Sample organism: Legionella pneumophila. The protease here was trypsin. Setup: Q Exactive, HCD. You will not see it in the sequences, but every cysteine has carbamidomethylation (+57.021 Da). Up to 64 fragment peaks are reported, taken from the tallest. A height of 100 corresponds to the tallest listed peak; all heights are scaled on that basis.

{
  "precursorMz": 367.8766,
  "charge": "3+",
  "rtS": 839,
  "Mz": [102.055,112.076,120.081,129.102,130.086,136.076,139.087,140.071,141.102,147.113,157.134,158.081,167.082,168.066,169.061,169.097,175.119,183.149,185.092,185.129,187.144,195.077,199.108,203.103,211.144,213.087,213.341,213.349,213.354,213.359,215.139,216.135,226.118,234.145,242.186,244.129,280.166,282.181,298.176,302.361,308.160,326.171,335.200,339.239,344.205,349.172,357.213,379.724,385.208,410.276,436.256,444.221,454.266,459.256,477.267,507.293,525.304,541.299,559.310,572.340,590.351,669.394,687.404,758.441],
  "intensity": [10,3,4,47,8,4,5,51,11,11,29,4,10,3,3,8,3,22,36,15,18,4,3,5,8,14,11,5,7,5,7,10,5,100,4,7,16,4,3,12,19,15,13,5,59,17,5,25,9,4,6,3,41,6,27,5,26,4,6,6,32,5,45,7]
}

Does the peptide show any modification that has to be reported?
No modification to report.

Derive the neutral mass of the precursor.
That works out to 1100.608 Da: (m/z − 1.00728) × 3.

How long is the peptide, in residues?
Number of residues: 10.

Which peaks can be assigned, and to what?
147.113 is y1, 234.145 is y2, 349.172 is y3, 477.267 is y4, 590.351 is y5, 687.404 is y6, 344.205 is y6^2, 758.441 is y7, 379.724 is y7^2, 129.102 is y1-18, 130.086 is y1-17, 216.135 is y2-18, 459.256 is y4-18, 572.340 is y5-18, 669.394 is y6-18, 335.200 is y6-18^2, 213.087 is b2-18, 326.171 is b3-18, 102.055 is a1, 203.103 is a2, 141.102 is int(AP-28), 157.134 is int(LA-28), 169.097 is int(AP), 183.149 is int(PL-28), 185.129 is int(LA), 187.144 is int(TL-28), 211.144 is int(PL), 215.139 is int(TL), 242.186 is int(LK), 244.129 is int(KD), 282.181 is int(LAP), 339.239 is int(PLK), 357.213 is int(LKD), 410.276 is int(APLK), 454.266 is int(PLKD), 541.299 is int(PLKDS)

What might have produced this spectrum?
{"ETLAPLKDSK": "99%"}

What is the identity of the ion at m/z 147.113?
That peak, m/z 147.113, is y1: the last residue (K), charge 1+.

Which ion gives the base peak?
What appears at m/z 234.145 is y2, namely the last 2 residues (SK), charge 1+.

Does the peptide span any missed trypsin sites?
The missed-cleavage count is 1, with no cut after K7.

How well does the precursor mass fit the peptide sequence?
Theory gives m/z 367.8765; the error is then +0.2 ppm.